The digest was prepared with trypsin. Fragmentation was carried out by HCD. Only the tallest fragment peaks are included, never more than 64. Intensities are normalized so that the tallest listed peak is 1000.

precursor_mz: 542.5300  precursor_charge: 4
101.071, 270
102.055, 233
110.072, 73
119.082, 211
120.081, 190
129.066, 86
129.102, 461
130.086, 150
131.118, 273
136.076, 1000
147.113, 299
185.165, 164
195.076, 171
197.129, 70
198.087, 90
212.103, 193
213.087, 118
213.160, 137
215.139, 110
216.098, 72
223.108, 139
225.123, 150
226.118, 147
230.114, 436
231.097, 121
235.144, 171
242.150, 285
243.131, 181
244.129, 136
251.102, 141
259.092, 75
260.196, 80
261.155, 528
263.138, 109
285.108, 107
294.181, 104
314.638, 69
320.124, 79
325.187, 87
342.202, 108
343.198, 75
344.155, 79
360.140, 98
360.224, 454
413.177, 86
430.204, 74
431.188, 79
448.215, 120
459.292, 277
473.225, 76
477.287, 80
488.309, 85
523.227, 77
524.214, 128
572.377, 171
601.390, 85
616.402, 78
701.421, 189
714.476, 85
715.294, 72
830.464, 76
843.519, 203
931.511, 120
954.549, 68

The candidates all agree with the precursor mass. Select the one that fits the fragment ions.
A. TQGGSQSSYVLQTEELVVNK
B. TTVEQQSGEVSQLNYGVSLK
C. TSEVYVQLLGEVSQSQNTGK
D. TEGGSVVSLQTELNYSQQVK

The answer is TQGGSQSSYVLQTEELVVNK, option A. Number of matched b and y ions: 11 for A, 2 for B, 1 for C and 2 for D.

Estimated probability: 0.99
Ion assignments: 101.071: Q immonium, 102.055: E immonium, 129.102: y1-H2O, 130.086: y1-NH3, 136.076: Y immonium, 147.113: y1, 185.165: internal VL-CO, 198.087: internal SQ-H2O, 212.103: b2-H2O, 213.087: b2-NH3, 213.160: internal VL, 216.098: internal SQ, 223.108: internal SY-CO, 230.114: b2, 231.097: internal TE, 235.144: internal YV-CO, 242.150: internal LQ, 244.129: y2-NH3, 251.102: internal SY, 259.092: internal EE, 261.155: y2, 263.138: internal YV, 342.202: internal ELV, 343.198: y3-NH3, 344.155: b4, 360.140: internal TEE, 360.224: y3, 413.177: b5-H2O, 431.188: b5, 459.292: y4, 473.225: internal TEEL, 572.377: y5, 701.421: y6, 715.294: b8-H2O, 830.464: y7, 931.511: y8